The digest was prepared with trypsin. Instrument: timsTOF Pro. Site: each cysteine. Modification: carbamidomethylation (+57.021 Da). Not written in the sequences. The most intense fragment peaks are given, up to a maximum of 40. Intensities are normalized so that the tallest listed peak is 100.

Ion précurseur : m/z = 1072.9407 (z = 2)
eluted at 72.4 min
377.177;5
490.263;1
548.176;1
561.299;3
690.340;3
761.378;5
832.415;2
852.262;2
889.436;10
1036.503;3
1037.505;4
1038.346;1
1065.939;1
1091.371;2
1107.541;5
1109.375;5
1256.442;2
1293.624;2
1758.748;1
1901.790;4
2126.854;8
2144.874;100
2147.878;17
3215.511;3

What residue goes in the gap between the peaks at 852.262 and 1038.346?
A residue mass of 186.079, that of tryptophan (W), matches the observed gap of 186.084.

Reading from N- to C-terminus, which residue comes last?
Arginine, symbol R.

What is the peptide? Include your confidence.
1) DQGSCGSCWAFGAAEAISDR | confident

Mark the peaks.
| m/z | ion |
|---|---|
| 377.177 | y3 |
| 490.263 | y4 |
| 548.176 | b5 |
| 561.299 | y5 |
| 690.340 | y6 |
| 761.378 | y7 |
| 832.415 | y8 |
| 852.262 | b8 |
| 889.436 | y9 |
| 1036.503 | y10 |
| 1037.505 | y10 M+1 |
| 1038.346 | b9 |
| 1091.371 | b10-H2O |
| 1107.541 | y11 |
| 1109.375 | b10 |
| 1256.442 | b11 |
| 1293.624 | y12 |
| 1901.790 | y18 |
| 2144.874 | prec |

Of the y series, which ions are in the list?
y3, y4, y5, y6, y7, y8, y9, y10, y11, y12 and y18.

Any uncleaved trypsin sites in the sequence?
No.

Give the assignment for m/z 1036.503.
The ion y10 gives the peak at m/z 1036.503; it corresponds to the last 10 residues (FGAAEAISDR), charge 1+.